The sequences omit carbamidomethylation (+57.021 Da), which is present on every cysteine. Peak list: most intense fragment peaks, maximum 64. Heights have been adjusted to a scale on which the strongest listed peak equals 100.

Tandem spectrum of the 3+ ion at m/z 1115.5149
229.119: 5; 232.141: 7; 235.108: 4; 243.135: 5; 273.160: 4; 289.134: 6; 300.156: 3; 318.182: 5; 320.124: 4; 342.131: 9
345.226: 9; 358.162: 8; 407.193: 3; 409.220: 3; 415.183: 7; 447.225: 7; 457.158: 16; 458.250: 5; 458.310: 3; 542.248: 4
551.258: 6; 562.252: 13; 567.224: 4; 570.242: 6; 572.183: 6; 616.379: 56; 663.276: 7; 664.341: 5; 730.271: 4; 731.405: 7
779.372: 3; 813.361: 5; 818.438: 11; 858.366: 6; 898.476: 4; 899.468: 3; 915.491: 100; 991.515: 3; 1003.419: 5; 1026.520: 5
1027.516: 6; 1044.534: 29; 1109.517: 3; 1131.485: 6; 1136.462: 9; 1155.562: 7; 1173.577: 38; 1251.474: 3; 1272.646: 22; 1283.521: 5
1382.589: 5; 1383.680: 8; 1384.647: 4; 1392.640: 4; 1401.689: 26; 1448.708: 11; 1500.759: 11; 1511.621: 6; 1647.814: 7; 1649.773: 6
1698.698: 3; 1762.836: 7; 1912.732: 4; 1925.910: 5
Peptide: FGLEDPEDDICKYDFVEVEEPSDGTILGR
Certainty: high, 99%
Other candidates: nothing close
Modified residues: only the fixed ones
Elemental formula: C146H218N34O54S
Calculated monoisotopic mass: 3343.5078 Da
Precursor error: +4.5 ppm
Matched intensity: 77%
Cleavages seen: 19 of 28
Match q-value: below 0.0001
Organism: Homo sapiens
Measured neutral mass: 3343.523 Da
Residues whose order the peaks leave open: F1-L3, P6-I10, Y13-D14, G24-T25, G28-R29
Labelled peaks: 232.14: y2, 345.23: y3, 458.31: y4, 616.38: y6, 731.41: y7, 818.44: y8, 915.49: y9, 458.25: y9^2+, 1044.53: y10, 1173.58: y11, 1272.65: y12, 1401.69: y13, 1500.76: y14, 1647.81: y15, 1925.91: y17, 1027.52: y18^2+, 318.18: b3, 447.23: b4, 562.25: b5, 1131.49: b10, 1026.52: y10-H2O, 1155.56: y11-H2O, 1383.68: y13-H2O, 1109.52: prec-H2O^3+, 229.12: internal DI, 243.14: internal LE, 289.13: internal CK, 300.16: internal GLE, 342.13: internal EDP, 358.16: internal LED, 407.19: internal KYD, 415.18: internal GLED, 457.16: internal DPED, 567.22: internal CKYD, 570.24: internal PEDDI, 730.27: internal PEDDIC

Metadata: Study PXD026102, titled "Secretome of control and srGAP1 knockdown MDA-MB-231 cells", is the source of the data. Sample origin: Homo sapiens. Recorded for this sample: strain: MDA-MB-231; material: conditioned medium (secretome); health: breast cancer; time: 48 h conditioning. Digestion protease: trypsin. Spectra were acquired on Q Exactive HF.